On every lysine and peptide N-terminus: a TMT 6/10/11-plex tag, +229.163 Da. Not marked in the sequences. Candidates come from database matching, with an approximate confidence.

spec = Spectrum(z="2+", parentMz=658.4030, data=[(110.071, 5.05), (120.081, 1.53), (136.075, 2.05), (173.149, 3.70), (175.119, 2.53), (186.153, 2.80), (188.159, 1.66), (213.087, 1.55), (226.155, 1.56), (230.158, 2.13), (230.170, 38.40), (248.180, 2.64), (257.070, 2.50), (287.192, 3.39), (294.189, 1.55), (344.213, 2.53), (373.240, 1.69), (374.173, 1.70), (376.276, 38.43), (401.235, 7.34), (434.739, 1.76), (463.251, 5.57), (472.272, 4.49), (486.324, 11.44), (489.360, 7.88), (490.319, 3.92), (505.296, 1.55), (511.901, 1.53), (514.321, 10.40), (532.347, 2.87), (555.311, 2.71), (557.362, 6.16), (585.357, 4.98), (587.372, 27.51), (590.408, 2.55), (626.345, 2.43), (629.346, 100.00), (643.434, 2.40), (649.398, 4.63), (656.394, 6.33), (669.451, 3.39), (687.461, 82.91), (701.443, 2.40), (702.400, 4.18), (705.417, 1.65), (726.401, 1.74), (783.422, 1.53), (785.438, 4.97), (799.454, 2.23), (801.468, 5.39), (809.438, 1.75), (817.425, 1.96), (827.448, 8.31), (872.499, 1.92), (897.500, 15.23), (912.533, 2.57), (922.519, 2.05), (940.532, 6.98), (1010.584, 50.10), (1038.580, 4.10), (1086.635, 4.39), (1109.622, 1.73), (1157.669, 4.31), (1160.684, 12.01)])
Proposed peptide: GGGIDPTIK
How sure: very high
Modified residues: only the fixed ones; Molecular formula: C53[13C]8H104N12[15N]2O17; Precursor mass error: +0.1 ppm; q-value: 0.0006; Neutral mass: 1314.791 Da
Annotation: 629.346: b5, 687.461: y4, 376.276: y1, 230.170: cleaved tag, 486.324: a4, 514.321: b4, 827.448: b7, 489.360: y2, 401.235: b3, 940.532: b8, 649.398: prec-H2O^2+, 669.451: y4-H2O, 287.192: b1, 912.533: a8, 590.408: y3, 344.213: b2, 799.454: a7, 922.519: b8-H2O, 809.438: b7-H2O, 726.401: b6, 373.240: a3, 213.087: int DP

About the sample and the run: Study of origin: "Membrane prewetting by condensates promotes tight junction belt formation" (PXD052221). Sample origin: Canis lupus familiaris. Peptides were generated by digestion with trypsin. Spectra from Orbitrap Fusion Lumos.